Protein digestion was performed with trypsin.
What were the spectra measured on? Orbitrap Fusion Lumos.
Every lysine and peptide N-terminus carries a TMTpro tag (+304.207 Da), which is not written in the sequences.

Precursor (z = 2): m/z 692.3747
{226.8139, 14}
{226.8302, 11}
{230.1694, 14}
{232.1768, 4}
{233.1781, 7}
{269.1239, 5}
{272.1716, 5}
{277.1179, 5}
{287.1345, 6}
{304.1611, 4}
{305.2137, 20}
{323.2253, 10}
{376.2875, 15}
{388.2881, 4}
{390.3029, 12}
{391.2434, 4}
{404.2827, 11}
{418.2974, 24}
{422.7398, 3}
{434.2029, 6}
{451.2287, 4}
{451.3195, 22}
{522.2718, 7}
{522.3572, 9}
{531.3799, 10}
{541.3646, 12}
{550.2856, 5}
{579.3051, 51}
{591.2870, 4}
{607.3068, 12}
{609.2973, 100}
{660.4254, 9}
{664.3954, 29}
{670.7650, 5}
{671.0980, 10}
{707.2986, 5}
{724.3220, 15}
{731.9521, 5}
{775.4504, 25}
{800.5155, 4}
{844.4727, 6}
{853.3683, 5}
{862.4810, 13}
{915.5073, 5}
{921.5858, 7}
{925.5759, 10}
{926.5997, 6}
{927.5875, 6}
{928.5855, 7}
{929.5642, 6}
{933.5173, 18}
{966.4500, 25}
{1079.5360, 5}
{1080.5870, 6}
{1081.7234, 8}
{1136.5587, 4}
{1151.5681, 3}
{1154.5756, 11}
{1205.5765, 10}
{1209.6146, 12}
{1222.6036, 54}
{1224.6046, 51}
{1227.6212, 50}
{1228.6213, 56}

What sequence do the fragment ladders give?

For the precursor at m/z 692.3747 in charge state 2+, the neutral mass is 1382.735 Da.

For the y series, read from the C-terminus and start from water plus a proton (19.018):
y2 304.1611: +285.1433 = a gap (could be E + R, or V + W, in either order)
y3 451.2287: +147.0676 = F
y5 609.2973: +158.0686 = a gap (could be A + S, or G + T, in either order)
y6 724.3220: +115.0247 = D
y7 853.3683: +129.0463 = E
y8 966.4500: +113.0817 = L/I
From the final y ion to the full peptide (MH+): 417.29 = L/I with the terminal +304.21

b series, reading in from the N-terminus, initial value a proton (1.007):
b1 418.2974: +417.2901 = L/I with the terminal +304.21
b2 531.3799: +113.0825 = L/I
b3 660.4254: +129.0455 = E
b4 775.4504: +115.0250 = D
b5 862.4810: +87.0306 = S
b6 933.5173: +71.0363 = A
b7 1080.5870: +147.0697 = F
From the last b ion to the whole peptide (MH+, less water): 285.14 = a gap (could be E + R, or V + W, in either order)

Combined: LLEDSAF(285.1433 Da). These steps give only the mass of each gap. Leu and Ile weigh the same, so both are written L.

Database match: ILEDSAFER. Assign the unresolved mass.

The gap of 285.1433 is ER, calculated 285.144.
Whole peptide: calculated 1382.737 Da, measured 1382.735.

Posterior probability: 99%
Ions assigned:
- y2-NH3, 287.13
- y2, 304.16
- whole tag, 305.21
- a1, 390.30
- b1, 418.30
- y3-NH3, 434.20
- y3, 451.23
- b2, 531.38
- y5-H2O, 591.29
- y5, 609.30
- b3, 660.43
- y6-NH3, 707.30
- y6, 724.32
- b4, 775.45
- b5-H2O, 844.47
- y7, 853.37
- b5, 862.48
- b6-H2O, 915.51
- b6, 933.52
- y8, 966.45
- b7, 1080.59